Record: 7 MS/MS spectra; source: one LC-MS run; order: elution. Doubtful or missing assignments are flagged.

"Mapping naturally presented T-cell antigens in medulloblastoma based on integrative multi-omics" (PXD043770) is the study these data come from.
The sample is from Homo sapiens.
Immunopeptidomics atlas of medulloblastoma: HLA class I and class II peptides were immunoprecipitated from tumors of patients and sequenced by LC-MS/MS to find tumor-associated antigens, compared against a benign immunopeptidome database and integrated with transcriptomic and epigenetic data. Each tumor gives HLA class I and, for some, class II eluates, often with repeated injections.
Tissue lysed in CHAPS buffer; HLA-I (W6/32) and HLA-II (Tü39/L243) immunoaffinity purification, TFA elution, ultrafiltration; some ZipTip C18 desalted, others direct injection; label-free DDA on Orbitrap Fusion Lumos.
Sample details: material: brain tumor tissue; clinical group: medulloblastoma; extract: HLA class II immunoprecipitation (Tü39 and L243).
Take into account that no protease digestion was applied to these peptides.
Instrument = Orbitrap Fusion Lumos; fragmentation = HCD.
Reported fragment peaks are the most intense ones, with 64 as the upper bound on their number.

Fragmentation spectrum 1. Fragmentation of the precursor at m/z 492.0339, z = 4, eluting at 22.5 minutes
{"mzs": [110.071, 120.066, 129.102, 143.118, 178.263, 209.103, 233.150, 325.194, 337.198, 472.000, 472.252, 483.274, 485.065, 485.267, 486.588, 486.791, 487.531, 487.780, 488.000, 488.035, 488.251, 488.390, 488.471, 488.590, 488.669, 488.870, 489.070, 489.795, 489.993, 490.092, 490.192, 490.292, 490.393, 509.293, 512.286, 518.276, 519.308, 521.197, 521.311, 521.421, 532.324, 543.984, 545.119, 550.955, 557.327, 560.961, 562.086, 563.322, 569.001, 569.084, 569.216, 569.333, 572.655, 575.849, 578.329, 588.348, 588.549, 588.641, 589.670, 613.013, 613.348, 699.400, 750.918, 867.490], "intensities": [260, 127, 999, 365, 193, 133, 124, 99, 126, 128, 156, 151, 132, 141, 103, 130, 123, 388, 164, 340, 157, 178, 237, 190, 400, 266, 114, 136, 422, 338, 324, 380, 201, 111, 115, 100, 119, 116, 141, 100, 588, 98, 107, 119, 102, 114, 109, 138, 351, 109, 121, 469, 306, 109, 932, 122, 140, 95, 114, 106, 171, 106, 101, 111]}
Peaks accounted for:
| m/z | ion |
|---|---|
| 120.066 | y1 +T |
| 233.150 | y2 +I |
| 750.918 | y14(2+) |
| 613.013 | y17(3+) +AHK |
| 337.198 | b3 +KAH |
| 578.329 | b16(3+) |
| 519.308 | b5-17 |
| 487.531 | precursor-18(4+) |
| 487.780 | precursor-17(4+) |
| 110.071 | immonium H |
| 488.035 | precursor-17(4+)+i |
| 613.348 | y17(3+)+i |
Hits:
1. KAHKAATKIQASFRGHIT, probability 0.90

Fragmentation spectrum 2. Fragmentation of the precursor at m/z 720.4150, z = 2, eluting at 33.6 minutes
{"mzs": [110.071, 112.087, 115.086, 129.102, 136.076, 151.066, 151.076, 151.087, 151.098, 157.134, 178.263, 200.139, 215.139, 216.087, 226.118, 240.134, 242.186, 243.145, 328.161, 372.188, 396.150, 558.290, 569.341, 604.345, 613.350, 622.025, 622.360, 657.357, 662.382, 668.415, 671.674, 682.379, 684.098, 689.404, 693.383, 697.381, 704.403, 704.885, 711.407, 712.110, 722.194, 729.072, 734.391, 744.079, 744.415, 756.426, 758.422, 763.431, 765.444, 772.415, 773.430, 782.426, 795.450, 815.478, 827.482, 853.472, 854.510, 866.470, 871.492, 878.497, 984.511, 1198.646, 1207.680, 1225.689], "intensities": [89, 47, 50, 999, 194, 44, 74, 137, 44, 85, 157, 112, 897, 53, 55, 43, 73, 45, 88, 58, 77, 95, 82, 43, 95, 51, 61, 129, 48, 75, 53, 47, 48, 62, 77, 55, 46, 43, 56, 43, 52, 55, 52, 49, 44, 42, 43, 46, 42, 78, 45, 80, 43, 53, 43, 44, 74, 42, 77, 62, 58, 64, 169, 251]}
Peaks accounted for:
| m/z | ion |
|---|---|
| 215.139 | y2 +PV |
| 772.415 | y7 |
| 871.492 | y8 +V |
| 1198.646 | y11 +NNV |
| 242.186 | b2 +LK |
| 569.341 | b5 +NNV |
| 668.415 | b6 +V |
| 854.510 | b8 +SV |
| 1225.689 | b11 +NKE |
| 613.350 | b11(2+) |
| 853.472 | y8-18 |
| 1207.680 | b11-18 |
| 604.345 | b11-18(2+) |
| 711.407 | precursor-18(2+) |
| 328.161 | int. NNV |
| 372.188 | int. NKE |
Hits:
1. LKNNVVSVNKEPV, probability 0.90

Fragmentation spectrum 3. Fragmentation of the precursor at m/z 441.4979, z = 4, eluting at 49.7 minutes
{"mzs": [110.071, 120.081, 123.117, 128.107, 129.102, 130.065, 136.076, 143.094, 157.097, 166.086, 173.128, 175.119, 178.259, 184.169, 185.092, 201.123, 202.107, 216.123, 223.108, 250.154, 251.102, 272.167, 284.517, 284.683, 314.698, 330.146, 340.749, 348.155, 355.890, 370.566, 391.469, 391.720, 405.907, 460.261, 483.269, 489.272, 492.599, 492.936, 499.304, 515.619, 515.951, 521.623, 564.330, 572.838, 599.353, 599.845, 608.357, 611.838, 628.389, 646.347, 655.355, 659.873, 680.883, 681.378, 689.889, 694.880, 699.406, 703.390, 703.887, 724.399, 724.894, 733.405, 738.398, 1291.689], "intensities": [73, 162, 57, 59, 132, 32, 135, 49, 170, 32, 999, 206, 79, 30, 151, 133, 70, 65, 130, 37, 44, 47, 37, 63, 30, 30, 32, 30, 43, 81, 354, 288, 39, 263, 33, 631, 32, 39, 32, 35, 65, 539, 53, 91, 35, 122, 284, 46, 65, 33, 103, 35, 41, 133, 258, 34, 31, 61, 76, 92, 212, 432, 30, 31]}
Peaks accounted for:
| m/z | ion |
|---|---|
| 175.119 | y1 +R |
| 628.389 | y5 |
| 314.698 | y5(2+) |
| 499.304 | y8(2+) +NRV |
| 572.838 | y9(2+) +F |
| 608.357 | y10(2+) +A |
| 405.907 | y10(3+) |
| 689.889 | y11(2+) +Y |
| 460.261 | y11(3+) |
| 733.405 | y12(2+) +S |
| 489.272 | y12(3+) |
| 521.623 | y13(3+) +P |
| 391.469 | y13(4+) |
| 201.123 | b2 +SI |
| 564.330 | y9-17(2+) |
| 599.353 | y10-18(2+) |
| 599.845 | y10-17(2+) |
| 680.883 | y11-18(2+) |
| 681.378 | y11-17(2+) |
| 724.399 | y12-18(2+) |
| 724.894 | y12-17(2+) |
| 173.128 | a2 |
| 157.097 | int. PS-28 |
| 185.092 | int. PS |
| 223.108 | int. SY-28 |
| 251.102 | int. SY |
| 330.146 | int. PSY-18 |
| 348.155 | int. PSY |
| 120.081 | immonium F |
| 136.076 | immonium Y |
| 391.720 | y13(4+)+i |
Hits:
1. SIPSYAFNRVPSLRR, probability 0.99

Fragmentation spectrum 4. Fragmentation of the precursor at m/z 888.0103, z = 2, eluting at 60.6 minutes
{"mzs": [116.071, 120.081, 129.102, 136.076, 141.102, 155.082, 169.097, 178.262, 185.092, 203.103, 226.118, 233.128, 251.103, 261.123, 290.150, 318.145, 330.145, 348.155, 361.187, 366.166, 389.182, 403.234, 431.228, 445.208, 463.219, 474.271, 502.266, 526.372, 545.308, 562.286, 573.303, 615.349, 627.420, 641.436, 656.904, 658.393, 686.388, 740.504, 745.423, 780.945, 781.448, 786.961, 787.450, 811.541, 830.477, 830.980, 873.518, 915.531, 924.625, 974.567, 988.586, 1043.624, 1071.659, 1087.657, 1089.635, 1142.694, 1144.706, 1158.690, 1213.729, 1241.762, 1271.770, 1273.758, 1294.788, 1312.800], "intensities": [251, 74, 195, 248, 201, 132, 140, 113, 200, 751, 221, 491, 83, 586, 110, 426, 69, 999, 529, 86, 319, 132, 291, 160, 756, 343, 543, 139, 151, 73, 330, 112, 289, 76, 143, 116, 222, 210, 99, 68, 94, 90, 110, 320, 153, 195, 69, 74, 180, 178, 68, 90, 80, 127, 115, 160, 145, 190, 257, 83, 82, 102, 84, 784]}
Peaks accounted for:
| m/z | ion |
|---|---|
| 116.071 | y1 +P |
| 203.103 | y2 +S |
| 366.166 | y3 +Y |
| 463.219 | y4 +P |
| 562.286 | y5 +V |
| 988.586 | y9 |
| 1089.635 | y10 +T |
| 1273.758 | y12 +AI |
| 169.097 | b2 +AP |
| 226.118 | b3 +G |
| 389.182 | b4 +Y |
| 502.266 | b5 +L |
| 573.303 | b6 +A |
| 686.388 | b7 +I |
| 915.531 | b9 +TK |
| 1043.624 | b10 +K |
| 1142.694 | b11 +V |
| 1213.729 | b12 +A |
| 1312.800 | b13 +V |
| 656.904 | b13(2+) |
| 786.961 | b15(2+) +PY |
| 830.477 | b16(2+) +S |
| 185.092 | y2-18 |
| 348.155 | y3-18 |
| 445.208 | y4-18 |
| 1294.788 | b13-18 |
| 141.102 | a2 |
| 361.187 | a4 |
| 474.271 | a5 |
| 545.308 | a6 |
| 658.393 | a7 |
| 155.082 | int. PG |
| 233.128 | int. PY-28 |
| 251.103 | int. YS |
| 261.123 | int. PY |
| 318.145 | int. PGY |
| 431.228 | int. PGYL |
| 615.349 | int. PGYLAI |
| 136.076 | immonium Y |
| 830.980 | b16(2+)+i |
Hits:
1. APGYLAITKKVAVPYSP, probability 0.99

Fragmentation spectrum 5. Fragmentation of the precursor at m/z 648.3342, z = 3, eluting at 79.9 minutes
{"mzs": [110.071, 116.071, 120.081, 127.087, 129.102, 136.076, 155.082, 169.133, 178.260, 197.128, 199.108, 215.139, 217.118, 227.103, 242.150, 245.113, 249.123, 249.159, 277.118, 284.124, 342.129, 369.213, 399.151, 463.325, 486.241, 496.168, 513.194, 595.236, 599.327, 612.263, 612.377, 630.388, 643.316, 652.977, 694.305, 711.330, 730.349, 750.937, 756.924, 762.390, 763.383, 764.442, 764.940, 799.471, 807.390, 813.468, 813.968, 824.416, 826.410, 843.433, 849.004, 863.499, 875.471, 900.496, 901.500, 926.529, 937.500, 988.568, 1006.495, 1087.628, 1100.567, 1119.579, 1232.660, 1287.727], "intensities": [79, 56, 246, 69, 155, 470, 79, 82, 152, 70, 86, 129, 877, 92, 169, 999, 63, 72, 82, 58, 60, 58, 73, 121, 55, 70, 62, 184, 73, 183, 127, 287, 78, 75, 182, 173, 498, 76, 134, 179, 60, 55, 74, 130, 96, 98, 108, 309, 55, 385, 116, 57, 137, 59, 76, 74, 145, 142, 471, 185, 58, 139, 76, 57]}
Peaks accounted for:
| m/z | ion |
|---|---|
| 245.113 | y2 +PE |
| 643.316 | y6 |
| 730.349 | y7 +S |
| 843.433 | y8 +L |
| 1006.495 | y9 +Y |
| 1119.579 | y10 +I |
| 1232.660 | y11 +I |
| 155.082 | b2 +GP |
| 284.124 | b3 +E |
| 399.151 | b4 +D |
| 513.194 | b5 +N |
| 612.263 | b6 +V |
| 711.330 | b7 +V |
| 824.416 | b8 +I |
| 937.500 | b9 +I |
| 1100.567 | b10 +Y |
| 227.103 | y2-18 |
| 342.129 | y3-17 |
| 826.410 | y8-17 |
| 496.168 | b5-17 |
| 595.236 | b6-17 |
| 694.305 | b7-17 |
| 807.390 | b8-17 |
| 127.087 | a2 |
| 136.076 | immonium Y |
Hits:
1. GPEDNVVIIYLSRAGNPE, probability 0.99

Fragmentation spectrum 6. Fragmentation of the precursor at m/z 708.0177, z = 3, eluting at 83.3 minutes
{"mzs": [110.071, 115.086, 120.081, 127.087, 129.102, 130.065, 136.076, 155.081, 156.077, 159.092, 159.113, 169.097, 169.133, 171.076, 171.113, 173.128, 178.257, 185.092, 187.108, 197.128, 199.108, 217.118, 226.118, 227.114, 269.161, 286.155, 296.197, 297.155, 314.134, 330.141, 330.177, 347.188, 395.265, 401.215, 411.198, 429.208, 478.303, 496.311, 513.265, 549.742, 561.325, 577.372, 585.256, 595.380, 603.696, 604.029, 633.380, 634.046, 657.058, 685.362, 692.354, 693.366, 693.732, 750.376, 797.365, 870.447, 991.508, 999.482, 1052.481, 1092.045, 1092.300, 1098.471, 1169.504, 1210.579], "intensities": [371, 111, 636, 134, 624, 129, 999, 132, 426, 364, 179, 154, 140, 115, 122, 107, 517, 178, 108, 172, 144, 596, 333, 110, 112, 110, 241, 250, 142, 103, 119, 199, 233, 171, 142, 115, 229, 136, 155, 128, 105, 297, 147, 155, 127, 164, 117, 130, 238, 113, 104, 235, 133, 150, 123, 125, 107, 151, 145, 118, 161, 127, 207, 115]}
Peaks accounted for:
| m/z | ion |
|---|---|
| 217.118 | y2 +PT |
| 513.265 | y6 |
| 185.092 | b2 +SP |
| 1098.471 | b11 |
| 1169.504 | b12 +A |
| 199.108 | y2-18 |
| 226.118 | int. PGA |
| 297.155 | int. PAGA |
| 120.081 | immonium F |
| 136.076 | immonium Y |
Hits:
1. SPGATGSFTYEAVELVPAGAPT, probability 0.60

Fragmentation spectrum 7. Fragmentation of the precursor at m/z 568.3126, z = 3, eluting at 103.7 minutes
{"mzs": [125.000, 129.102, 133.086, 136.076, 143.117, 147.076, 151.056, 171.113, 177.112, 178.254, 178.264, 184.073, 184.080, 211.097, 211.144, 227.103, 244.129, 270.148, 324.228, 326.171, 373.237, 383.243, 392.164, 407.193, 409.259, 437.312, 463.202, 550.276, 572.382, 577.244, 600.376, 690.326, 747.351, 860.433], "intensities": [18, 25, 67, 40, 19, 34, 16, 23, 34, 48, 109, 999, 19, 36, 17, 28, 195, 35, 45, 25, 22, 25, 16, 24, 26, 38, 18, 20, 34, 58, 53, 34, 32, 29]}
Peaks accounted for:
| m/z | ion |
|---|---|
| 147.076 | y1 +Q |
| 244.129 | y2 +P |
| 407.193 | y3 +Y |
| 171.113 | b2 +VA |
| 747.351 | b7 |
| 860.433 | b8 +I |
| 227.103 | y2-17 |
| 143.117 | a2 |
| 136.076 | immonium Y |
Hits:
1. VAPFM(ox)ANIPLLLYPQ, probability 0.90